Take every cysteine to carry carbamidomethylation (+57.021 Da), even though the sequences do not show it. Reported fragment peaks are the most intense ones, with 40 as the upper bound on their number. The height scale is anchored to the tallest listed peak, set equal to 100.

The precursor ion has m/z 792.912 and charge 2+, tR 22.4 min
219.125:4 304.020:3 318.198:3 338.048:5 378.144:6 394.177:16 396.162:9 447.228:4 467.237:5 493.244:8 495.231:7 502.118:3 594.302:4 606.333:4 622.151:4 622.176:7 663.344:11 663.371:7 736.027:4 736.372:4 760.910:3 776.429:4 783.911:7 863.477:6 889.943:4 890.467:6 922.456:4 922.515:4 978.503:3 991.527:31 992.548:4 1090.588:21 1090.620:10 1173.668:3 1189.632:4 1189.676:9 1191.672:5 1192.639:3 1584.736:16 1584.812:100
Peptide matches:
1. FTM[Oxidation]VVTNIGLVSCK 99%
Chemical formula: C69H117N17O21S2 | Calculated monoisotopic mass: 1583.8051 Da | Bond coverage: 9 of 13 | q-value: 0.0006 | Stretches of unproven order: F1-M3, S12-K14
Assigned peaks:
* 394.18 = y3 +SCK
* 493.24 = y4 +V
* 606.33 = y5 +L
* 663.34 = y6 +G
* 776.43 = y7 +I
* 890.47 = y8 +N
* 991.53 = y9 +T
* 1090.59 = y10 +V
* 1189.68 = y11 +V
* 396.16 = b3 +FTM[Oxidation]
* 495.23 = b4 +V
* 594.30 = b5 +V
* 922.46 = b8 +TNI
* 378.14 = b3-H2O
* 467.24 = a4
* 760.91 = prec-CH4SO++
* 783.91 = prec-H2O++
* 1584.81 = prec
* 447.23 = int. TM[Oxidation]VV

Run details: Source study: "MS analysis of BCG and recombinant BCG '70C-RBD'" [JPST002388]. Recorded for this sample: organism: Mycobacterium bovis BCG; medium: Sauton medium; extract: SDS-PAGE gel band, in-gel trypsin digest. Cleavage enzyme: trypsin. For these measurements the instrument was TripleTOF 5600.